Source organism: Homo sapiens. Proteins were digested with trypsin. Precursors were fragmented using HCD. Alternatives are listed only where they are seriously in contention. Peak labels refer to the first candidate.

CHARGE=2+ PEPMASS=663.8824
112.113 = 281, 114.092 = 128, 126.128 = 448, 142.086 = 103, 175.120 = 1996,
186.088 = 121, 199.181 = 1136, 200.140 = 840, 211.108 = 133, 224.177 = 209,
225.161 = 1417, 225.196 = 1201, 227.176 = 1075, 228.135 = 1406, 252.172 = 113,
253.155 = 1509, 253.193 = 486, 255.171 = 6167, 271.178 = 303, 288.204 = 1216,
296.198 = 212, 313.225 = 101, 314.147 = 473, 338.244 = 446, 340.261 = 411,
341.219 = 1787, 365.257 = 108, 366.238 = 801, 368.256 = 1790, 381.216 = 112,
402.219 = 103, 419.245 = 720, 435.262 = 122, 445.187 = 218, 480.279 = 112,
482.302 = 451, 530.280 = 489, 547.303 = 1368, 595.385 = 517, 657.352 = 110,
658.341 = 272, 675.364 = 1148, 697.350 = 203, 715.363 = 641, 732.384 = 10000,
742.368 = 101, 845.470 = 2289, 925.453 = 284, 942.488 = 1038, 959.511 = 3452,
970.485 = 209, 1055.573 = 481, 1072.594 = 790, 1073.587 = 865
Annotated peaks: y1 = 175.12 | y2 = 288.20 | y3 = 419.25 | y4 = 547.30 | y5 = 675.36 | y6 = 732.38 | y7 = 845.47 | y8 = 959.51 | y9 = 1072.59 | b1 = 142.09 | b2 = 255.17 | b3 = 368.26 | b4 = 482.30 | b5 = 595.39 | y2-NH3 = 271.18 | y3-NH3 = 402.22 | y4-NH3 = 530.28 | y5-NH3 = 658.34 | y6-NH3 = 715.36 | y8-NH3 = 942.49 | y9-NH3 = 1055.57 | a1 = 114.09 | a2 = 227.18 | a3 = 340.26 | int GQ = 186.09 | int LN-CO = 200.14 | int LN = 228.14 | int GQQ = 314.15 | int LLN = 341.22 | int GQQM = 445.19
Proposed peptides:
1. [Acetyl]-VLLNIGQQMLR (very high)
Precursor error: +1.0 ppm; Share of listed intensity explained: 80%; Protein's organism: Homo sapiens; Neutral mass: 1325.750 Da